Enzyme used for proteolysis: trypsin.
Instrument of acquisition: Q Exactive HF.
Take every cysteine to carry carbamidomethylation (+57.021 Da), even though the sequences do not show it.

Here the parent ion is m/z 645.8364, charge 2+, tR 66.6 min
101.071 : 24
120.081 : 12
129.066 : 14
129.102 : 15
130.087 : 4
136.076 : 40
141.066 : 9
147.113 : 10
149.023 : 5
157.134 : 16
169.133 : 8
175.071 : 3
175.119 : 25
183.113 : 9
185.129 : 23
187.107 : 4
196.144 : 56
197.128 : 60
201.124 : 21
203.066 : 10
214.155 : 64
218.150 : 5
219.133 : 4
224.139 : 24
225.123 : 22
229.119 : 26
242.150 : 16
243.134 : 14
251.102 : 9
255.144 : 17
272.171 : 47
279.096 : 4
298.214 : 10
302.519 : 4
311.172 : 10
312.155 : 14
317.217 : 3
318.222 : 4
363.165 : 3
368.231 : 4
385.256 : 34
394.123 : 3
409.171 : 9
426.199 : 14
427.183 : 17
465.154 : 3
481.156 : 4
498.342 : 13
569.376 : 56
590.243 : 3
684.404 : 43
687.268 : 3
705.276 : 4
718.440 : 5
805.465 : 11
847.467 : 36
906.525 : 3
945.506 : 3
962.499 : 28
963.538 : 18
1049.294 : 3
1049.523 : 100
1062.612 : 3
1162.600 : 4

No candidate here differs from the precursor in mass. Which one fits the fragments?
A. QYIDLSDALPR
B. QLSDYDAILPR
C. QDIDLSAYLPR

Choice B (QLSDYDAILPR).

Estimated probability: 99%
Matched peaks: a1 101.071 | imm. Y 136.076 | int(AI-CO) 157.134 | int(SD-CO) 175.071 | y1 175.119 | int(LS-H2O) 183.113 | int(AI) 185.129 | int(LS) 201.124 | int(SD) 203.066 | a2 214.155 | b2-H2O 224.139 | b2-NH3 225.123 | b2 242.150 | int(DY-CO) 251.102 | y2-NH3 255.144 | y2 272.171 | int(DY) 279.096 | int(AIL) 298.214 | b3-H2O 311.172 | b3-NH3 312.155 | y3-NH3 368.231 | y3 385.256 | int(DYD) 394.123 | b4-H2O 426.199 | b4-NH3 427.183 | int(SDYD) 481.156 | y4 498.342 | y5 569.376 | b5-NH3 590.243 | y6 684.404 | b6-NH3 705.276 | y7 847.467 | y8 962.499 | y9 1049.523 | y10 1162.600